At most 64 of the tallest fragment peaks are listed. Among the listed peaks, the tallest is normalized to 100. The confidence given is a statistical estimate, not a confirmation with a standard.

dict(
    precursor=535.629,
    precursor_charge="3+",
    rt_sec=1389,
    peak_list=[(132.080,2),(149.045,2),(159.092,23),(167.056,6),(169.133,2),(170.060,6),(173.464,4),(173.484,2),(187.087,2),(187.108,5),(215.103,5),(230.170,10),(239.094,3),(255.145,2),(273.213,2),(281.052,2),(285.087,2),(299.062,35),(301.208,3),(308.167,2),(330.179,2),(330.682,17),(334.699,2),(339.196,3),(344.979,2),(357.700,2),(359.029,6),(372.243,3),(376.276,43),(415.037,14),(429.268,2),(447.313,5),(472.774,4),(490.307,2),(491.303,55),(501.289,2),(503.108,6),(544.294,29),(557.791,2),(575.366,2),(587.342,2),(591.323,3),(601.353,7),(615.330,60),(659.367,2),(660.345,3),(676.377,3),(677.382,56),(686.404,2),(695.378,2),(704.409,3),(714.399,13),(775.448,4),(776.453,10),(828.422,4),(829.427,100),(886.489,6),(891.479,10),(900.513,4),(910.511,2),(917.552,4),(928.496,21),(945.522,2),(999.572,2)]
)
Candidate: (tmt)-AAGDAVDVWDK(tmt) (prob. 0.99)
Modified residues: a TMT 6/10/11-plex tag on the N-terminus and a TMT 6/10/11-plex tag on K11; Explained intensity: 73%; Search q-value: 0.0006; Order not fixed by the main ion series: none
Peak annotations: {"159.092": "imm. W", "187.108": "internal VD-CO", "215.103": "internal VD", "230.170": "cleaved tag", "273.213": "a1", "301.208": "b1", "330.682": "y3-NH3²⁺", "339.196": "y3²⁺", "372.243": "b2", "376.276": "y1", "429.268": "b3", "491.303": "y2", "544.294": "b4", "615.330": "b5", "659.367": "y3-H2O", "677.382": "y3", "686.404": "a6", "714.399": "b6", "776.453": "y4", "829.427": "b7", "891.479": "y5", "928.496": "b8"}

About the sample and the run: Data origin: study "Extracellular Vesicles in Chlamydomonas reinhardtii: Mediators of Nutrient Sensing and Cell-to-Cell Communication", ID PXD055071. The sample is from Chlamydomonas reinhardtii. Conditions of this sample: material: extracellular vesicles from culture medium. Enzyme used for proteolysis: trypsin. Note that the data were acquired on Orbitrap Fusion with HCD fragmentation.